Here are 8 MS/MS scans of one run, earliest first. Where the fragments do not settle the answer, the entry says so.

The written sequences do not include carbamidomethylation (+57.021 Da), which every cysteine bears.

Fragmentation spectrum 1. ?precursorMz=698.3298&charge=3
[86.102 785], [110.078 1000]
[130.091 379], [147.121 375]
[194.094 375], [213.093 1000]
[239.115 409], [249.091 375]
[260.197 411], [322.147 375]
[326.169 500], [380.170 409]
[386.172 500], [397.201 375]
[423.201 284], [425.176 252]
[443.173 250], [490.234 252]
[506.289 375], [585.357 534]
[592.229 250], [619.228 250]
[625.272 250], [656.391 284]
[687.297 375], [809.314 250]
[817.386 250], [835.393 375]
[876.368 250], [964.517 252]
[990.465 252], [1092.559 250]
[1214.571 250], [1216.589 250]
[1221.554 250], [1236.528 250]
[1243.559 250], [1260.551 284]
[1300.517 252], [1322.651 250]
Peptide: TMHTYHTEGAGGGHAPDIIK, probability 45%; TM[Oxidation]HTFHTEGAGGGHAPDIIK, probability 45%
More than one sequence is compatible with the scan.
Observed mass: 2091.968 Da
Peaks accounted for (best match):
260.20	y2
585.36	y5
656.39	y6
964.52	y10
1092.56	y12
1322.65	y14
386.17	b6^2
1300.52	b13

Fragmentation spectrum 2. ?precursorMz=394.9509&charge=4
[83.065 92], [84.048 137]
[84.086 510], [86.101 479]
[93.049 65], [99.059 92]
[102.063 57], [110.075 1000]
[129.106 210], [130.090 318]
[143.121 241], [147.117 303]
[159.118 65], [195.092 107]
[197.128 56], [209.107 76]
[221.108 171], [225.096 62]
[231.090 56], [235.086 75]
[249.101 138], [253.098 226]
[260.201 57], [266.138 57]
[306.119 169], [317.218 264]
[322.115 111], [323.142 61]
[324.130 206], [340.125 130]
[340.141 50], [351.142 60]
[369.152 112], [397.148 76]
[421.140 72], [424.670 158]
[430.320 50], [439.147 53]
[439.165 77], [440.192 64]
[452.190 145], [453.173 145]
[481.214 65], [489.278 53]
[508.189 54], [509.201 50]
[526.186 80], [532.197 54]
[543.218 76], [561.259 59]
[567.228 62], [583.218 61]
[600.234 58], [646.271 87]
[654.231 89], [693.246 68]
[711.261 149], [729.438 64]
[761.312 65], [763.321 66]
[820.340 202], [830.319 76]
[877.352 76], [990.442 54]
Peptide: ASVCVDESLLENIK, probability 60%; something else, probability 40%
Observed mass: 1575.774 Da
Peaks accounted for:
260.20	y2
729.44	y6
761.31	b7
830.32	b8-18

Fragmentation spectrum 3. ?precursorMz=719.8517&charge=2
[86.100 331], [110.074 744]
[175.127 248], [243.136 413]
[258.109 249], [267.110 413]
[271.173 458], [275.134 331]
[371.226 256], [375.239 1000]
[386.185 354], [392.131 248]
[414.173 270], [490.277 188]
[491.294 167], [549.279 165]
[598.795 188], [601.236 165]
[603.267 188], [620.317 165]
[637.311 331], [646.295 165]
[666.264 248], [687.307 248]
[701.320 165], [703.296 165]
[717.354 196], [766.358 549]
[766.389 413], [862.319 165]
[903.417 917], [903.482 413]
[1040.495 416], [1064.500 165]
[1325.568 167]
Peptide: IEGVHHEFDSLR, probability 90%
Modifications: none | Monoisotopic mass: 1437.7001 Da | Error: -7.8 ppm | Taxon: Helicobacter pylori | Observed mass: 1437.689 Da
Peaks accounted for:
375.24	y3
766.36	y6
903.42	y7
1040.50	y8
598.80	y10^2
243.14	b2
1064.50	b9
271.17	y2-17

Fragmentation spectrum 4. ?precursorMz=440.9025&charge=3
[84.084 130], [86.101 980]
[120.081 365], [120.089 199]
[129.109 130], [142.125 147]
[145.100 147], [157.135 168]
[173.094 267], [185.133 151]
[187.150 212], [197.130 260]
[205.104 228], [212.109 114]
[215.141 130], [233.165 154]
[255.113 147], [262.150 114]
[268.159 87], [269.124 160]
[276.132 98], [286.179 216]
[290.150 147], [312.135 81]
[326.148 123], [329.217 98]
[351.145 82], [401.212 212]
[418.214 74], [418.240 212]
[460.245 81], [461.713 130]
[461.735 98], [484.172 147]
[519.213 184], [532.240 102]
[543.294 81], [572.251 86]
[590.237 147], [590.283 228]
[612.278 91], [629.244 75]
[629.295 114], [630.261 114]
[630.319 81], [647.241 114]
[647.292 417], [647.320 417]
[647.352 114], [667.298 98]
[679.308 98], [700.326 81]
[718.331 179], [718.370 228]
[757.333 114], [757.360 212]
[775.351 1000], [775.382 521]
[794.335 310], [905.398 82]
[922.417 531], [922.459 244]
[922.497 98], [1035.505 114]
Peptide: ITALFGAGGDRDK, probability 99%
Modifications: none | Monoisotopic mass: 1319.6834 Da | Error: +1.7 ppm | Taxon: Helicobacter pylori | Observed mass: 1319.686 Da
Peaks accounted for:
418.24	y3
590.28	y5
647.32	y6
775.38	y8
461.71	y9^2
1035.51	y10
215.14	b2
286.18	b3
401.21	y3-17
629.30	y6-18
700.33	y7-18
757.36	y8-18
905.40	y9-17
197.13	b2-18
120.08	immonium F

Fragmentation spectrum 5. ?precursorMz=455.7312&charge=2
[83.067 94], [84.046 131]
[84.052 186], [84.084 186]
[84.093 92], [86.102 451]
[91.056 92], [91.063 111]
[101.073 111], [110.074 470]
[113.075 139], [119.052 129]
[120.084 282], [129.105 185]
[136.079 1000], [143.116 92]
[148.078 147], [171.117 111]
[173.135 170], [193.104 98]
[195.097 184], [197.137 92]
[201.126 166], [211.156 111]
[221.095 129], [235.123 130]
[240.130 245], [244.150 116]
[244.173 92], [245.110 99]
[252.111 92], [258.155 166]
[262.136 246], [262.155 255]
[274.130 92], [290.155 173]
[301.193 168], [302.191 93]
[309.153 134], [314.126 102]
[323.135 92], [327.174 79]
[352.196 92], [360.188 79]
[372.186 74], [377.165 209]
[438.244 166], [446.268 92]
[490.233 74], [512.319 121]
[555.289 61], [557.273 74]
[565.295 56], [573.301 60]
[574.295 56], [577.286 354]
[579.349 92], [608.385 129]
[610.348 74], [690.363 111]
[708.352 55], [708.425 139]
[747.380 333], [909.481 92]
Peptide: YGLSLDDK, probability 90%
Modifications: none | Monoisotopic mass: 909.4444 Da | Error: +3.8 ppm | Taxon: Helicobacter pylori | Observed mass: 909.448 Da
Peaks accounted for:
262.14	y2
377.17	y3
577.29	y5
690.36	y6
747.38	y7
221.10	b2
245.11	y2-17

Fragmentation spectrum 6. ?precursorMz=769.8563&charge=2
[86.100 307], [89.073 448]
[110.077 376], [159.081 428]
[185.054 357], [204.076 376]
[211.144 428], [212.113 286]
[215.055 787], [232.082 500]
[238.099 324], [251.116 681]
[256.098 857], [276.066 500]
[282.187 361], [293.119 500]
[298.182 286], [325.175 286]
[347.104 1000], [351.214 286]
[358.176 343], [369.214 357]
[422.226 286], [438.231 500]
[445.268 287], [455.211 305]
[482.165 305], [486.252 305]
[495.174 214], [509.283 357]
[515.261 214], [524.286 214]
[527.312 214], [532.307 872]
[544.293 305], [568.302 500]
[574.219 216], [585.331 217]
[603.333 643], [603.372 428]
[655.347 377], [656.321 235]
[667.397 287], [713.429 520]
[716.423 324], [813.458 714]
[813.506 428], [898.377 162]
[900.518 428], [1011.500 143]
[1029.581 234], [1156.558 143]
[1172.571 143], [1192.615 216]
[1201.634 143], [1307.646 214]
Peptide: ACDYESPIASAQVK, probability 90%
Modifications: only the fixed ones | Monoisotopic mass: 1537.7083 Da | Error: -6.6 ppm | Taxon: Helicobacter pylori | Observed mass: 1537.698 Da
Peaks accounted for:
445.27	y4
532.31	y5
716.42	y7
900.52	y9
1192.62	y11
1307.65	y12
347.10	b3
585.33	y6-18

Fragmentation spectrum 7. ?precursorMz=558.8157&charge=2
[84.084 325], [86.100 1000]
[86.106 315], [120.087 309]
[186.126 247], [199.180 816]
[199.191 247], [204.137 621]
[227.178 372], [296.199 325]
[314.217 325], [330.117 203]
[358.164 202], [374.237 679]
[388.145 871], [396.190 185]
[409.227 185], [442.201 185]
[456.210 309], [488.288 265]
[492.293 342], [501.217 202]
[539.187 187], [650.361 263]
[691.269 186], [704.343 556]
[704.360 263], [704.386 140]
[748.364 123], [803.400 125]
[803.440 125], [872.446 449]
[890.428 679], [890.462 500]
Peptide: LLSVSENGLGK, probability 99%
Modifications: none | Monoisotopic mass: 1115.6186 Da | Error: -1.6 ppm | Taxon: Helicobacter pylori | Observed mass: 1115.617 Da
Peaks accounted for:
204.14	y2
374.24	y4
488.29	y5
704.36	y7
803.44	y8
890.46	y9
227.18	b2
186.13	y2-18
872.45	y9-18
296.20	b3-18
199.18	a2
86.10	immonium L/I

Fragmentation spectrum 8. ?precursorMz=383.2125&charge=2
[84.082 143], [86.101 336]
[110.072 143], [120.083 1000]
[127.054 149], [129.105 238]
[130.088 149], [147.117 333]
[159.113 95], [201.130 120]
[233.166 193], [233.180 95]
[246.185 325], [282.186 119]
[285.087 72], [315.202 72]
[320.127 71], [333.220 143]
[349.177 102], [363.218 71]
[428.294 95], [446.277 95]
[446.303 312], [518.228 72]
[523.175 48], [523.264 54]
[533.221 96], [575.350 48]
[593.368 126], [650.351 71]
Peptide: DGFLSVK, probability 99%
Modifications: none | Monoisotopic mass: 764.4069 Da | Error: +4.7 ppm | Taxon: Helicobacter pylori | Observed mass: 764.410 Da
Peaks accounted for:
147.12	y1
246.19	y2
333.22	y3
446.30	y4
593.37	y5
320.13	b3
129.11	y1-18
130.09	y1-17
315.20	y3-18
428.29	y4-18
575.35	y5-18
84.08	immonium K-17
120.08	immonium F

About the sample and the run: Conditions of this sample: organism: Helicobacter pylori. The protease used was trypsin.